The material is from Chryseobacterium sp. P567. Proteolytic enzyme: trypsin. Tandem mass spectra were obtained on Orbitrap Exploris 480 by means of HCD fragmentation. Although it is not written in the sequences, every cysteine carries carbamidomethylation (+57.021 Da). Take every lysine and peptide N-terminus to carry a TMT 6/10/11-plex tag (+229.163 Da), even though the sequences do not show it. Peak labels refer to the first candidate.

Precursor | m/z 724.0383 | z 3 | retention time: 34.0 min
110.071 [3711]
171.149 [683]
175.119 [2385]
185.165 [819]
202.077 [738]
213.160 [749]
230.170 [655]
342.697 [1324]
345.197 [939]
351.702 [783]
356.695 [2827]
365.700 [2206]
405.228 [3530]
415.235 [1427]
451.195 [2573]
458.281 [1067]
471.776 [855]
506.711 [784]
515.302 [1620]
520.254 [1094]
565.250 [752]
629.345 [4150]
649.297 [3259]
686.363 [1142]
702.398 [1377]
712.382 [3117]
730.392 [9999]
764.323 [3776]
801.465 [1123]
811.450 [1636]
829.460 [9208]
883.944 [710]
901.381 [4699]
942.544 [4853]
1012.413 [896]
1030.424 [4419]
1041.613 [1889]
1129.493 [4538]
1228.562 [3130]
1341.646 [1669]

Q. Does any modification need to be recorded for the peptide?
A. No, none.

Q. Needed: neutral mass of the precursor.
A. Taking the proton mass 1.00728 off the m/z and then multiplying by 3 gives 2169.093 Da.

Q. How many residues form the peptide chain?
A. Residue count: 17.

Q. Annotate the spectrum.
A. y1 at 175.119, y3 at 405.228, y4 at 520.254, y5 at 649.297, y6 at 764.323, y7 at 901.381, y7++ at 451.195, y8 at 1030.424, y9 at 1129.493, y9++ at 565.250, y10 at 1228.562, y11 at 1341.646, b1 at 345.197, b2 at 458.281, b3 at 515.302, b4 at 629.345, b5 at 730.392, b6 at 829.460, b7 at 942.544, b8 at 1041.613, y8-H2O at 1012.413, y8-H2O++ at 506.711, b5-H2O at 712.382, b6-H2O at 811.450, a5 at 702.398, a6 at 801.465, int(VI-CO) at 185.165, int(VI) at 213.160, imm H at 110.071, cleaved tag at 230.170

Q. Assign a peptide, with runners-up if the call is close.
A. DLGNTVIVVEHDEDVMR [near certain]

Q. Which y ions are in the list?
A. y1, y3, y4, y5, y6, y7, y8, y9, y10 and y11.